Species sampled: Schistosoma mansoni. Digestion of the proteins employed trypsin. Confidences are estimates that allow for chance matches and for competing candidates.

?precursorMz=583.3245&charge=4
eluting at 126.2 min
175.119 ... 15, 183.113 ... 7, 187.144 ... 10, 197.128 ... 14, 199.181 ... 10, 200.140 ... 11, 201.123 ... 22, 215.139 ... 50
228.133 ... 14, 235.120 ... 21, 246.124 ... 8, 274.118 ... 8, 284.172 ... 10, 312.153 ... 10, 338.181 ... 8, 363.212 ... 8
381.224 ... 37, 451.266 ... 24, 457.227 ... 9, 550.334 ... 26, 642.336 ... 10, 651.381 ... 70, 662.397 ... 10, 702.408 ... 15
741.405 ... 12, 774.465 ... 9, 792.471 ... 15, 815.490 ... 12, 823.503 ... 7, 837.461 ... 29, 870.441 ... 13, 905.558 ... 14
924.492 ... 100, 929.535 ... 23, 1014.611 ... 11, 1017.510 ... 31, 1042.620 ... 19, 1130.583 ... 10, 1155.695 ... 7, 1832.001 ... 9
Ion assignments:
m/z 381.224: y3
m/z 1017.510: y8
m/z 870.441: y7
m/z 741.405: y6
m/z 642.336: y5
m/z 284.172: y2
m/z 1130.583: y9
m/z 1832.001: y15
m/z 363.212: y3-H2O
Proposed sequence: GTLNIIRPPTHIFEVNFPHK
Probability: 90%
Molecular formula: C109H168N30O27; Calculated monoisotopic mass: 2329.2695 Da; Error: -0.3 ppm; Share of listed intensity explained: 19%; Cleavages seen: 8 of 19; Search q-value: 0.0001; Protein's organism: Schistosoma mansoni; Observed mass: 2329.269 Da; Residues whose order the peaks leave open: G1-I5, I6-H11, N16-F17, H19-K20